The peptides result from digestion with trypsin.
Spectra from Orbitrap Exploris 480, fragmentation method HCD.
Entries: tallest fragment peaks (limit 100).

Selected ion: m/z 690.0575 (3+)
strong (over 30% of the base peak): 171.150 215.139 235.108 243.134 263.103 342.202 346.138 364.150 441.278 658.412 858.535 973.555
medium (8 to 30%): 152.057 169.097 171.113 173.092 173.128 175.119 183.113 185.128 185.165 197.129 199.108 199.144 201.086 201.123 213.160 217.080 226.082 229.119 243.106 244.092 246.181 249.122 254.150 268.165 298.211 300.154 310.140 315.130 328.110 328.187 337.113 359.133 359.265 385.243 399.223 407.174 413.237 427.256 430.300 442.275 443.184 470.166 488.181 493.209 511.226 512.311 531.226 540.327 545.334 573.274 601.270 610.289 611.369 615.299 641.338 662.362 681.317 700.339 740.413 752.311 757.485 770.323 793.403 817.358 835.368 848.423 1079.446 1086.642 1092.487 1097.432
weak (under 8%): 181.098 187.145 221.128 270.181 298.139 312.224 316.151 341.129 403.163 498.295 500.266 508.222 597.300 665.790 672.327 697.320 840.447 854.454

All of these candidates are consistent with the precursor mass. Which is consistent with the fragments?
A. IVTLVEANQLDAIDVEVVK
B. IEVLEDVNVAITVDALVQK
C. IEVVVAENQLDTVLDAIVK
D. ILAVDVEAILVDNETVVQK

C, sequence IEVVVAENQLDTVLDAIVK. Ion matches (b and y): 3 for A, 2 for B, 15 for C and 4 for D.

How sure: high, 99%
Peaks accounted for: 215.139 is a(2); 243.134 is b(2); 246.181 is y(2); 270.181 is VVA internal; 298.139 is DTV-H2O internal; 298.211 is VVV internal; 300.154 is VAE internal; 315.130 is AEN internal; 316.151 is DTV internal; 328.187 is EVV internal; 342.202 is b(3); 359.265 is y(3); 399.223 is VVAE internal; 413.237 is LDAI internal; 427.256 is EVVV internal; 430.300 is y(4); 441.278 is b(4); 545.334 is y(5); 611.369 is b(6); 658.412 is y(6); 740.413 is b(7); 757.485 is y(7); 854.454 is b(8); 858.535 is y(8); 973.555 is y(9); 1086.642 is y(10)